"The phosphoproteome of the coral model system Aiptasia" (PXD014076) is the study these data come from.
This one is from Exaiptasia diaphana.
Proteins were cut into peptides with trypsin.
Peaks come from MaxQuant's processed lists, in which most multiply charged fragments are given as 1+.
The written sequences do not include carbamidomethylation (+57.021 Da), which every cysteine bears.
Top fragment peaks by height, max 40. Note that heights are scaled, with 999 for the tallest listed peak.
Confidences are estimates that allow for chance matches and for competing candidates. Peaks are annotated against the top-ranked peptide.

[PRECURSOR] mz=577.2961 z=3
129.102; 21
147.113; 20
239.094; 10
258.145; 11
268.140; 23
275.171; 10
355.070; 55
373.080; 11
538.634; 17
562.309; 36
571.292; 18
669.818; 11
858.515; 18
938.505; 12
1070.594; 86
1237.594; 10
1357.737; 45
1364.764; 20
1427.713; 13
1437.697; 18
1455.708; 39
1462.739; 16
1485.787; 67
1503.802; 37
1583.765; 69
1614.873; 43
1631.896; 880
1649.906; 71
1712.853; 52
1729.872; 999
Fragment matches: {"147.113": "y1", "275.171": "y2", "858.515": "y7", "1070.594": "y9", "1237.594": "y10", "1462.739": "y12", "268.140": "b2", "1455.708": "b12", "1583.765": "b13", "129.102": "y1-H2O", "258.145": "y2-NH3", "1364.764": "y12-H3PO4", "562.309": "b5-H3PO4", "669.818": "b11-H2O 2+", "1357.737": "b12-H3PO4", "1437.697": "b12-H2O", "1485.787": "b13-H3PO4", "1427.713": "a12", "571.292": "precursor-H2O 3+", "1729.872": "precursor"}
Match: (-17.03)-QRPKS(+79.97)PDRVQTVQK - fairly confident, 90%
Molecular formula: C70H121N24O25P
Monoisotopic mass: 1728.8672 Da
Error: -0.4 ppm
Bond coverage: 6 of 13
Measured neutral mass: 1728.866 Da